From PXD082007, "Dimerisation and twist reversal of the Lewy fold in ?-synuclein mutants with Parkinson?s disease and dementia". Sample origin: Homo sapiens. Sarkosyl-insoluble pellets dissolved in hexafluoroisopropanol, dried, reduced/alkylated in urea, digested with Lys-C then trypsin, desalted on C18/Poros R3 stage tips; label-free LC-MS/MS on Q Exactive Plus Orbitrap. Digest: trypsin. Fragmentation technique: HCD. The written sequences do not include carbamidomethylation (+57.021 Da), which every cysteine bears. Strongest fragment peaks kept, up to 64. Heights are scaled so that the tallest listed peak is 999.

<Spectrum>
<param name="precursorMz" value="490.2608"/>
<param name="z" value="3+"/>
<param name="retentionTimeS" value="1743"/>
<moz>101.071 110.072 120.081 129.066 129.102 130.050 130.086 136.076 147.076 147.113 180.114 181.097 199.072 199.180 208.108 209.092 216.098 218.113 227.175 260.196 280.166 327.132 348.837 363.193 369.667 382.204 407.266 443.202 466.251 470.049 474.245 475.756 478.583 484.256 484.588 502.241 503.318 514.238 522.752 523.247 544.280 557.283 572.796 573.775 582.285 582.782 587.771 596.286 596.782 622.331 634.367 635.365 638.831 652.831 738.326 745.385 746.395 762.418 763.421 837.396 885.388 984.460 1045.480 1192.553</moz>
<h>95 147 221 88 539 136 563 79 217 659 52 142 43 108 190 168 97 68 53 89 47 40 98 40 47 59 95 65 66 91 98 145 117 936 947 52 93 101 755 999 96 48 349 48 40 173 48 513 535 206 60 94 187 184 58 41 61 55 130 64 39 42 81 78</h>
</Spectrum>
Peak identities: y1 +K 147.11, y2 +I 260.20, y3 +F 407.27, y8^2+ 475.76, y9^2+ +H 544.28, y10^2+ +G 572.80, y11^2+ +V 622.33, b4 382.20, b9^2+ 474.25, y1-H2O 129.10, y1-NH3 130.09, b2-H2O 208.11, b2-NH3 209.09, b5-NH3 502.24, b10-NH3 1045.48, b10-H2O^2+ 522.75, b10-NH3^2+ 523.25, b11-NH3 1192.55, b11-H2O^2+ 596.29, b11-NH3^2+ 596.78, b12-H2O^2+ 652.83, a1 101.07, precursor-H2O^3+ 484.26, precursor-NH3^3+ 484.59, immonium H 110.07, immonium F 120.08
Peptide candidates: {"QPVGHSRQGDFIK": "99%"}
Chemical formula: C64H101N21O19 | Calculated monoisotopic mass: 1467.7583 Da | Mass error: +1.6 ppm | Share of listed intensity explained: 74% | Backbone bonds with an ion: 8 of 12 | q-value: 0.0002 | Protein: ATP synthase mitochondrial F1 complex assembly factor 1 (ATPAF1, Q5TC12) | Protein positions: 108-120 | Organism: Homo sapiens | Order taken from the database: Q1-P2, S6-G9